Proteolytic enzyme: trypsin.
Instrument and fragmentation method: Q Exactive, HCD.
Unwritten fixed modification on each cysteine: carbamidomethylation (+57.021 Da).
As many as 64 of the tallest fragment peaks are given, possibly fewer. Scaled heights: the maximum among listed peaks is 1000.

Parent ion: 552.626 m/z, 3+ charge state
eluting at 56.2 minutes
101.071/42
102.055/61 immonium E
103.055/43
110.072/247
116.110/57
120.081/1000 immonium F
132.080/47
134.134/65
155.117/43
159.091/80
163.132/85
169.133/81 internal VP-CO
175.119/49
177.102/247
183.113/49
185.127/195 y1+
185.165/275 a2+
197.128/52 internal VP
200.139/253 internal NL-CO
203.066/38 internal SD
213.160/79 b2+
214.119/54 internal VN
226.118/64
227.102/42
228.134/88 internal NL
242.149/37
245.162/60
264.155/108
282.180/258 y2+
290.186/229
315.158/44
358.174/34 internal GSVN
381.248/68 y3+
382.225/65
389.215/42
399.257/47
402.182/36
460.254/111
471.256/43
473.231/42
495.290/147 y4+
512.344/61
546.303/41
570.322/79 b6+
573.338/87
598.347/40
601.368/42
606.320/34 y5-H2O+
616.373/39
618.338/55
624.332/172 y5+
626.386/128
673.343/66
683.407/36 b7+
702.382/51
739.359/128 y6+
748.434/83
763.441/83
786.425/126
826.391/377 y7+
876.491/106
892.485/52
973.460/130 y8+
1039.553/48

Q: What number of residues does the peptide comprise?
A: 15 amino acid residues.

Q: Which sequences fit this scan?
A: LVGSVNLFSDENVPR(+10) (confidence 0.99)

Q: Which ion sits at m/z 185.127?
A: It is y1+ at m/z 185.127: the last residue (R), charge 1+.

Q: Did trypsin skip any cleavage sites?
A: Zero missed sites.

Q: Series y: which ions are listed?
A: y1, y2, y3, y4, y5, y6, y7 and y8.